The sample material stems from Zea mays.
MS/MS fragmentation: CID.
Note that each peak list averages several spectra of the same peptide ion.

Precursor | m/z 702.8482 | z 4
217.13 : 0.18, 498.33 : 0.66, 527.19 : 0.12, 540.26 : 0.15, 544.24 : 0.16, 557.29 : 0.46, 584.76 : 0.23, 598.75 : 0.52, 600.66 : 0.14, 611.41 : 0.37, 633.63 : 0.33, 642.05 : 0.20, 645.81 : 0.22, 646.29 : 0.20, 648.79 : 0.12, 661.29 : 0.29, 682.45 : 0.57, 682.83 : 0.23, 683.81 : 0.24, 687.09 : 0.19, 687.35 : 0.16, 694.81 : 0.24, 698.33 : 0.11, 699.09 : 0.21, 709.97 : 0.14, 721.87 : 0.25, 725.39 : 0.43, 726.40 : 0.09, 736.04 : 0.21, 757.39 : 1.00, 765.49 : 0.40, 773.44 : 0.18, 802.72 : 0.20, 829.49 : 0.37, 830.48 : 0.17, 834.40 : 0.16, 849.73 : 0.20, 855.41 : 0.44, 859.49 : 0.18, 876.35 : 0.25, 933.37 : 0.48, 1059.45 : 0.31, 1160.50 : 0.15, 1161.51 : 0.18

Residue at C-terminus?
R, that is, arginine.

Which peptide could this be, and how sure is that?
MIGTHFEENHVATGFGNHM[+15.9949]AIPILR
Chance of being right: 0.99
Other candidates: none close

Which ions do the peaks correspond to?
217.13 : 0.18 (a2), 498.33 : 0.66 (y4), 527.19 : 0.12 (unknown), 540.26 : 0.15 (b5), 544.24 : 0.16 (unknown), 557.29 : 0.46 (unknown), 584.76 : 0.23 (unknown), 598.75 : 0.52 (b10++), 600.66 : 0.14 (unknown), 611.41 : 0.37 (y5), 633.63 : 0.33 (unknown), 642.05 : 0.20 (unknown), 645.81 : 0.22 (unknown), 646.29 : 0.20 (unknown), 648.79 : 0.12 (unknown), 661.29 : 0.29 (unknown), 682.45 : 0.57 (y6), 682.83 : 0.23 (unknown), 683.81 : 0.24 (b12++), 687.09 : 0.19 (unknown), 687.35 : 0.16 (unknown), 694.81 : 0.24 (unknown), 698.33 : 0.11 (prec-H2O++++), 699.09 : 0.21 (unknown), 709.97 : 0.14 (unknown), 721.87 : 0.25 (y13++), 725.39 : 0.43 (y14-CH4SO++), 726.40 : 0.09 (unknown), 736.04 : 0.21 (unknown), 757.39 : 1.00 (y14++), 765.49 : 0.40 (y7-CH4SO), 773.44 : 0.18 (unknown), 802.72 : 0.20 (y21+++), 829.49 : 0.37 (y7), 830.48 : 0.17 (y7 isotope), 834.40 : 0.16 (unknown), 849.73 : 0.20 (unknown), 855.41 : 0.44 (y23+++), 859.49 : 0.18 (unknown), 876.35 : 0.25 (unknown), 933.37 : 0.48 (unknown), 1059.45 : 0.31 (b9), 1160.50 : 0.15 (unknown), 1161.51 : 0.18 (unknown)